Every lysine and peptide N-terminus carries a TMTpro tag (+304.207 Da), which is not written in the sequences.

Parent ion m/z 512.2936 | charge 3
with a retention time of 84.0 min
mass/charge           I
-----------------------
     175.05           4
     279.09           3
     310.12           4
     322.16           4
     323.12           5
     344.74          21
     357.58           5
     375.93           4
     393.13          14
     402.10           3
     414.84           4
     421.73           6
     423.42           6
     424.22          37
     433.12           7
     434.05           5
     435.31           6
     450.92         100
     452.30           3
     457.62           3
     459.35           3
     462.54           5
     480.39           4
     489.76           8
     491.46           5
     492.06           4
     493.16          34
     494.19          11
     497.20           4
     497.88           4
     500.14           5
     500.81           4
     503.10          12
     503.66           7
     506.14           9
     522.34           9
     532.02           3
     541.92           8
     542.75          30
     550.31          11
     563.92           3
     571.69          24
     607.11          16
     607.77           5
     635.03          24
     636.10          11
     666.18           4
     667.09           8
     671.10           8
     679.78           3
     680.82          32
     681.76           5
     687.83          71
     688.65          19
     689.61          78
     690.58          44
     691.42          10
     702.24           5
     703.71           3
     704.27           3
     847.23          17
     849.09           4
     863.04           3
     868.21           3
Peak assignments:
mz,ion
175.05,y1
322.16,y2
344.74,b4^2+
393.13,y3
424.22,y7^2+
433.12,b2
450.92,b6^2+
522.34,y4
571.69,b8^2+
607.11,b9^2+
635.03,y5
636.10,y5 M+1
680.82,b10^2+
847.23,y7
Best match: GAVRPDIEAFR
Posterior probability: 0.99
Modifications: only the fixed ones
Molecular formula: C62[13C]7H112N18[15N]2O19
Monoisotopic mass: 1533.8588 Da
Precursor error: +0.1 ppm
Bond coverage: 7 of 10
Neutral mass: 1533.859 Da
Residues whose order the peaks leave open: G1-A2, V3-R4, P5-D6

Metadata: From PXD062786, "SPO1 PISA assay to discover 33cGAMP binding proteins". Derived from Bacillus phage SPO1. Sample details: material: phage-infected cell lysate; extract: soluble protein after heat treatment (PISA); multiplexed conditions: buffer control, 3′3′-cGAMP 200 µM, 3′3′-cGG 200 µM; heat gradient 48–58 °C. Enzymatic digestion was performed using trypsin. Instrument used: Orbitrap Eclipse. Fragmentation used: CID. MS2 resolution: low (0.5 m/z tolerance).